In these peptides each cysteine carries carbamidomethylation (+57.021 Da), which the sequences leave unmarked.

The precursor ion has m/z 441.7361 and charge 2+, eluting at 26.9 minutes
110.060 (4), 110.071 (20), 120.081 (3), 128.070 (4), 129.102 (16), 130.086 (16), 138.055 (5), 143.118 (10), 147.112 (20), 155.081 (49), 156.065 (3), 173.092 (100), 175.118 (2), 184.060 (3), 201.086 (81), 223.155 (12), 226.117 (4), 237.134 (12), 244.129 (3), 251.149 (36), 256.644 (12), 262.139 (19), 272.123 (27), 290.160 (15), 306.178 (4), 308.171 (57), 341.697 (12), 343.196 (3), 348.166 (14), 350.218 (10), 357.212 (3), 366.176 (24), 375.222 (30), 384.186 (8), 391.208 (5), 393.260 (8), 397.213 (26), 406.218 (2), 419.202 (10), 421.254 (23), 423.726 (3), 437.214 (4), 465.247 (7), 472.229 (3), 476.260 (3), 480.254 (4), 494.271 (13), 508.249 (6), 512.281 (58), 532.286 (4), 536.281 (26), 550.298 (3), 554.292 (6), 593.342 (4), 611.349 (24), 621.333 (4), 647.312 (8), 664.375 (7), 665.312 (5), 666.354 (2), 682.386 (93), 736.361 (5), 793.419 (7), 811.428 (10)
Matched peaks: 110.071 -> imm. H, 129.102 -> y1-18, 130.086 -> y1-17, 147.112 -> y1, 173.092 -> a2, 201.086 -> b2, 223.155 -> internal HL-28, 237.134 -> internal VH, 244.129 -> a3, 251.149 -> internal HL, 256.644 -> y4^2, 262.139 -> y2, 272.123 -> b3, 306.178 -> y5^2, 308.171 -> internal AVH, 341.697 -> y6^2, 350.218 -> internal VHL, 357.212 -> y3-18, 366.176 -> internal HLD, 375.222 -> y3, 397.213 -> y7-18^2, 406.218 -> y7^2, 421.254 -> internal AVHL, 437.214 -> internal EAVH, 465.247 -> internal VHLD, 480.254 -> a5, 494.271 -> y4-18, 508.249 -> b5, 512.281 -> y4, 593.342 -> y5-18, 611.349 -> y5, 621.333 -> b6, 664.375 -> y6-18, 682.386 -> y6, 736.361 -> b7, 793.419 -> y7-18, 811.428 -> y7
Possible sequences:
#1 AEAVHLDK (confidence 99%)
PTMs: none
Formula: C38H63N11O13
Error: -3.4 ppm
Intensity explained: 79%
Bond coverage: 7 of 7
Source protein: BBSome complex member BBS4 (BBS4, Q96RK4)
Protein positions: 362-369
Organism: Homo sapiens
Precursor neutral mass: 881.458 Da
Stretches of unproven order: none

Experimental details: Sample species: Homo sapiens. Fragmentation technique: HCD.